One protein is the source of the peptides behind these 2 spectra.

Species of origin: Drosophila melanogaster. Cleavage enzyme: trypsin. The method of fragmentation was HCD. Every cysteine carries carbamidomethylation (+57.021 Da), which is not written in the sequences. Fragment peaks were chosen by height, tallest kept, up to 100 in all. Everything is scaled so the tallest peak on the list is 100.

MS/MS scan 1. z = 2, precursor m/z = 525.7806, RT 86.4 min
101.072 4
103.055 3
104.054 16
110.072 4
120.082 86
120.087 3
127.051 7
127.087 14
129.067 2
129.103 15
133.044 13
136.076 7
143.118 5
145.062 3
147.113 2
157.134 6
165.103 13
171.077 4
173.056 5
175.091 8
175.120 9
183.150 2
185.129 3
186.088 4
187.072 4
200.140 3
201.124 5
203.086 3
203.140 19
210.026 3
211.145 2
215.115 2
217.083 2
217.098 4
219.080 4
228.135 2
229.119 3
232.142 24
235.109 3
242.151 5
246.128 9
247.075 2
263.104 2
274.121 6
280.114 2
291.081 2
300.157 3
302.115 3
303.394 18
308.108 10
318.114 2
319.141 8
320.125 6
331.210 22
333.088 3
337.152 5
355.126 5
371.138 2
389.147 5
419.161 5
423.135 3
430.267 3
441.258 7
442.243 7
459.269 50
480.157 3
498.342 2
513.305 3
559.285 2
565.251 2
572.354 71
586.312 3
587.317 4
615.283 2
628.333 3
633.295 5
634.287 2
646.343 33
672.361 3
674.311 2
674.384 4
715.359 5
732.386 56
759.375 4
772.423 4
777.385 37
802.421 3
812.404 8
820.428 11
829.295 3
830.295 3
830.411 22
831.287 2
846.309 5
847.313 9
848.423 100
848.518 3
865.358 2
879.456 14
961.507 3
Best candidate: KSTLTDMAIA [0.99]
Assigned peaks: 104.054 -> immonium M; 185.129 -> y2-18; 203.140 -> y2; 300.157 -> b3-17; 318.114 -> internal DMA; 419.161 -> internal TDMA; 430.267 -> b4; 513.305 -> b5-18; 628.333 -> b6-18; 646.343 -> b6; 759.375 -> b7-18; 777.385 -> b7; 820.428 -> a8; 830.411 -> b8-18; 848.423 -> b8; 961.507 -> b9

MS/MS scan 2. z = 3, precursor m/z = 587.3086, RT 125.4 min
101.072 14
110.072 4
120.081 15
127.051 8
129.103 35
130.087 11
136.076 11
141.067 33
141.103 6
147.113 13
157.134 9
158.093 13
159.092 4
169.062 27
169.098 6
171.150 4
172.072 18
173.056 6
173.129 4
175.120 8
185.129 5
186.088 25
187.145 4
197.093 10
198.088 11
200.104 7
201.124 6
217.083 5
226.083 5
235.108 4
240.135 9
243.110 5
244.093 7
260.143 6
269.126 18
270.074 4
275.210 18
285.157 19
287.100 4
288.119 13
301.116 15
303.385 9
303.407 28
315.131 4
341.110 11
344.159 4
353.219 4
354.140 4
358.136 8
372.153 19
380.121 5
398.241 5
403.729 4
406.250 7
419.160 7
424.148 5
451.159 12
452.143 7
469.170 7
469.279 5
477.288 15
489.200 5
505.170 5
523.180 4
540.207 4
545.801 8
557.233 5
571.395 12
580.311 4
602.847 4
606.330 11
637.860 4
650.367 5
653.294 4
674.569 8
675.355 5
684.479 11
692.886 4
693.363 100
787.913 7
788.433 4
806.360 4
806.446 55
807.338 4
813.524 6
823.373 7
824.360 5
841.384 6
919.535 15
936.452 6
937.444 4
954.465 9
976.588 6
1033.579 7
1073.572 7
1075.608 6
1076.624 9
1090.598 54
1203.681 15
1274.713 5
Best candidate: ANGDQAIGNLISEAMKK [0.99]
Assigned peaks: 101.072 -> immonium Q; 129.103 -> y1-18; 130.087 -> y1-17; 147.113 -> y1; 157.134 -> internal AI-28; 158.093 -> a2; 169.062 -> b2-17; 172.072 -> internal NG; 173.056 -> internal GD; 173.129 -> internal IS-28; 185.129 -> internal AI; 186.088 -> b2; 200.104 -> internal QA; 201.124 -> internal IS; 217.083 -> internal SE; 226.083 -> b3-17; 243.110 -> b3; 244.093 -> internal DQ; 260.143 -> internal MK; 275.210 -> y2; 285.157 -> internal IGN; 287.100 -> internal NGD; 288.119 -> internal SEA; 301.116 -> internal GDQ; 315.131 -> internal DQA; 341.110 -> b4-17; 358.136 -> b4; 372.153 -> internal GDQA; 398.241 -> internal IGNL; 403.729 -> y7^2; 406.250 -> y3; 419.160 -> internal SEAM; 469.170 -> b5-17; 477.288 -> y4; 540.207 -> b6-17; 545.801 -> y10^2; 557.233 -> b6; 606.330 -> y5; 637.860 -> y12^2; 653.294 -> b7-17; 675.355 -> y6-18; 692.886 -> y13-18^2; 693.363 -> y6; 787.913 -> y15^2; 788.433 -> y7-18; 806.446 -> y7; 823.373 -> b9-18; 824.360 -> b9-17; 841.384 -> b9; 919.535 -> y8; 936.452 -> b10-18; 937.444 -> b10-17; 954.465 -> b10; 1033.579 -> y9; 1073.572 -> y10-17; 1090.598 -> y10; 1203.681 -> y11; 1274.713 -> y12

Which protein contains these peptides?
Heat shock protein 60A (Hsp60A, O02649).

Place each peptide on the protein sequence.
ANGDQAIGNLISEAMKK (172-188), KSTLTDMAIA (306-315).

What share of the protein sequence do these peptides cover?
The peptides cover 27 of the 573 residues, i.e. 5%.